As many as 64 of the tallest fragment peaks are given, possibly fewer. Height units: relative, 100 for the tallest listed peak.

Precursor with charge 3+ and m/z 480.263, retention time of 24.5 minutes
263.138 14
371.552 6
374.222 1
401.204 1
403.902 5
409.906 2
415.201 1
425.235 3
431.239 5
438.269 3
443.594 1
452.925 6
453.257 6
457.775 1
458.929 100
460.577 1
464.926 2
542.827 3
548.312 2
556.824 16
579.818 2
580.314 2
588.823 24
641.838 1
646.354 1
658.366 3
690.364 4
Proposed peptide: RPRLSHKGPM[Oxidation]PF
Confidence: probable, 90%
Lower-ranked matches: none close
Mods: oxidation on M10 | Bond coverage: 5 of 11 | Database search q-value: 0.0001 | Taxon: Homo sapiens
Ions assigned: 263.138 y2; 415.201 y7^2; 641.838 y11^2; 374.222 b6^2; 438.269 b7^2; 588.823 b10^2; 457.775 b8-H2O^2; 579.818 b10-H2O^2; 580.314 b10-NH3^2; 458.929 parent-CH4SO^3

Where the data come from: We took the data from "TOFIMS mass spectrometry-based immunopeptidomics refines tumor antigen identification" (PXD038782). The sample derives from Homo sapiens. Recorded for this sample: extract: HLA ligand immunoaffinity purification; method: Orbitrap Fusion Lumos DDA. These are peptides measured without any protease digest. Fragmentation was carried out by CID.